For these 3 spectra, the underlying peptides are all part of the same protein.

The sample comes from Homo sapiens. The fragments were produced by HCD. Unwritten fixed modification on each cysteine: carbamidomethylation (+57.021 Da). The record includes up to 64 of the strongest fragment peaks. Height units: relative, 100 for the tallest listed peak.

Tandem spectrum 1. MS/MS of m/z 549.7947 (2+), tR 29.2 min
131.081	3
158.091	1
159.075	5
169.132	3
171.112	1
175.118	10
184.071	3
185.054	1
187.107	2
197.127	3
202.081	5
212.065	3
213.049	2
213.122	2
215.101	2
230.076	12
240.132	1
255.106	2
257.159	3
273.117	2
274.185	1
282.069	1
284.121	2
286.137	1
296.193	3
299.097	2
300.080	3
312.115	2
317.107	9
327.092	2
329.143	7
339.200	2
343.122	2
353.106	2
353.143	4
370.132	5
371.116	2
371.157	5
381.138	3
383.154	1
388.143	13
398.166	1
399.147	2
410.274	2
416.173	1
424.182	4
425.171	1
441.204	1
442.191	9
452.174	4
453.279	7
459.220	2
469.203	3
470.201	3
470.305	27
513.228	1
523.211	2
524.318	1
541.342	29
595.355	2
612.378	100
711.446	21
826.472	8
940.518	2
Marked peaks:
175.12 → y1
274.19 → y2
470.31 → y4
541.34 → y5
612.38 → y6
711.45 → y7
826.47 → y8
940.52 → y9
159.08 → b2
273.12 → b3
388.14 → b4
158.09 → y1-NH3
257.16 → y2-NH3
453.28 → y4-NH3
524.32 → y5-NH3
595.36 → y6-NH3
255.11 → b3-H2O
370.13 → b4-H2O
371.12 → b4-NH3
469.20 → b5-H2O
131.08 → a2
169.13 → int(PV-CO)
171.11 → int(VA)
184.07 → int(SN-H2O)
187.11 → int(DV-CO)
197.13 → int(PV)
202.08 → int(SN)
215.10 → int(DV)
230.08 → int(ND)
240.13 → int(AAP)
286.14 → int(DVA)
296.19 → int(PVV)
299.10 → int(SND-H2O)
317.11 → int(SND)
329.14 → int(NDV)
339.20 → int(VAAP)
416.17 → int(SNDV)
Peptide call: ASNDVAAPVVR
Est. probability: 99%

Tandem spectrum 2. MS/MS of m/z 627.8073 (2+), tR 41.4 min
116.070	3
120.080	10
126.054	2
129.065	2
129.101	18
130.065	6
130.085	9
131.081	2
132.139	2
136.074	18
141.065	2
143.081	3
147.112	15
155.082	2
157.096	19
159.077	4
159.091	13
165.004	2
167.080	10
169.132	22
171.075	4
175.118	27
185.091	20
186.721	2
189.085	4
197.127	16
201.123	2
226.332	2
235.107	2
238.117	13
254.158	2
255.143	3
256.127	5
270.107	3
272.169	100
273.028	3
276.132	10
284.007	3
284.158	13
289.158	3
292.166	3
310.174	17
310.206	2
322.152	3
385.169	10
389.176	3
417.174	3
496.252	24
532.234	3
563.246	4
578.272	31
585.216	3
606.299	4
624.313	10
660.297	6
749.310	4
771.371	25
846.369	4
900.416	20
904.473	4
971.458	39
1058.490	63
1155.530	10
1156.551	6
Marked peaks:
147.11 → y1
310.17 → y2
496.25 → y3
624.31 → y4
771.37 → y5
900.42 → y6
971.46 → y7
1058.49 → y8
1155.53 → y9
578.27 → y9++
197.13 → b2
284.16 → b3
129.10 → y1-H2O
130.09 → y1-NH3
606.30 → y4-H2O
169.13 → a2
131.08 → int(SA-CO)
141.07 → int(SA-H2O)
157.10 → int(PS-CO)
159.08 → int(SA)
167.08 → int(PS-H2O)
185.09 → int(PS)
238.12 → int(PSA-H2O)
256.13 → int(PSA)
276.13 → int(FQ)
385.17 → int(PSAE)
532.23 → int(PSAEF)
660.30 → int(PSAEFQ)
120.08 → F immonium
136.07 → Y immonium
159.09 → W immonium
Peptide call: VPSAEFQWYK
Est. probability: 99%

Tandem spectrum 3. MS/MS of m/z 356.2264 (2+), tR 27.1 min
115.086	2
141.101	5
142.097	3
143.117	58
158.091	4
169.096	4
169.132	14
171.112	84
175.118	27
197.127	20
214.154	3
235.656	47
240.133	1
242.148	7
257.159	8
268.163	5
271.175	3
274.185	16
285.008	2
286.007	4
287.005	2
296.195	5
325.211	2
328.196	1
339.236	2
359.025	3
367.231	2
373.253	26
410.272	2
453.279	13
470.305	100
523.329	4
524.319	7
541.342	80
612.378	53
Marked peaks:
175.12 → y1
274.19 → y2
373.25 → y3
470.31 → y4
235.66 → y4++
541.34 → y5
271.18 → y5++
612.38 → y6
171.11 → b2
242.15 → b3
158.09 → y1-NH3
257.16 → y2-NH3
453.28 → y4-NH3
524.32 → y5-NH3
143.12 → a2
214.15 → a3
141.10 → int(AP-CO)
169.10 → int(AP)
169.13 → int(PV-CO)
197.13 → int(PV)
240.13 → int(AAP)
268.16 → int(APV)
296.20 → int(PVV)
367.23 → int(APVV)
Peptide call: VAAPVVR
Est. probability: 99%

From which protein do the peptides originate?
Neurotrimin (NTM, Q9P121).

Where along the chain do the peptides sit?
ASNDVAAPVVR (203-213), VAAPVVR (207-213), VPSAEFQWYK (248-257).

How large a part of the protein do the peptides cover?
21 of the 344 residues, or 6%.